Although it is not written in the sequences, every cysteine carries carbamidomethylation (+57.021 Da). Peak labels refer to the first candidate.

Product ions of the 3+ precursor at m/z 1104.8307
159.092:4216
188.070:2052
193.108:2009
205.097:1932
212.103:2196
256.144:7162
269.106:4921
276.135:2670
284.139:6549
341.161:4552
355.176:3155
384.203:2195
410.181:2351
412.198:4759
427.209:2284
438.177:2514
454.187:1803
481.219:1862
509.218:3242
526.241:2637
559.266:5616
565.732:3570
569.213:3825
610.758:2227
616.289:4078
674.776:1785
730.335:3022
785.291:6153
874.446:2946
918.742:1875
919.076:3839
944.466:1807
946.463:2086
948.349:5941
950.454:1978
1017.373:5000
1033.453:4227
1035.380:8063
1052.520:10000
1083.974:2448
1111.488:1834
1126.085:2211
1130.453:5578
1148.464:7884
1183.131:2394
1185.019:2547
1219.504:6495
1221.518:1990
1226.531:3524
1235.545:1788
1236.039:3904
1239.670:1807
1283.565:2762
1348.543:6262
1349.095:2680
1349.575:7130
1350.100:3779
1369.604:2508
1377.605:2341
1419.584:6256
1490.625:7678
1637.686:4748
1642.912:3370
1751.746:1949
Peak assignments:
205.10 y1 +W
276.14 y2 +A
559.27 y4 +PW
616.29 y5 +G
730.34 y6 +N
944.47 y8 +TI
269.11 b2 +HM
454.19 b4 +NA
569.21 b5 +D
785.29 b7 +TD
948.35 b8 +Y
1035.38 b9 +S
1148.46 b10 +I
1219.50 b11 +A
1348.54 b12 +E
674.78 b12++
1419.58 b13 +A
1490.63 b14 +A
1637.69 b15 +F
1751.75 b16 +N
1033.45 b19++ +KGE
1083.97 b20++ +T
1185.02 b22++ +AM
1235.55 b23++ +T
1349.10 b25++ +IN
1377.61 b26++ +G
1017.37 b9-H2O
1130.45 b10-H2O
565.73 b10-H2O++
1226.53 b23-H2O++
1283.57 b24-NH3++
256.14 internal PW-CO
284.14 internal PW
341.16 internal GPW
355.18 internal PWA
412.20 internal GPWA
159.09 imm. W
1236.04 b23++ iso1
Best match: HMNADTDYSIAEAAFNKGETAMTINGPWAW
Conf.: almost certain, 99%
Precursor error: +1.5 ppm; Intensity explained: 68%; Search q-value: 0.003; From protein: Maltose/maltodextrin-binding periplasmic protein (malE, P0AEX9); Location: 229-258; Taxon: Escherichia coli; Specificity: one end was not made by the enzyme; Order not fixed by the main ion series: H1-M2, N3-A4, T6-D7, K17-E19, A21-M22, P27-W28

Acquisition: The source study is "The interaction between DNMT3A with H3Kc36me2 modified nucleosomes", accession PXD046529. Sample from Homo sapiens. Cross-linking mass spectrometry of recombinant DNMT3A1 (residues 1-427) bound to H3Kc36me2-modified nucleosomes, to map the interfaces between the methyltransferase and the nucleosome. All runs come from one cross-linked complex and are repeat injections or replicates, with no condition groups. The protease here was trypsin. MS used: Orbitrap Fusion Lumos.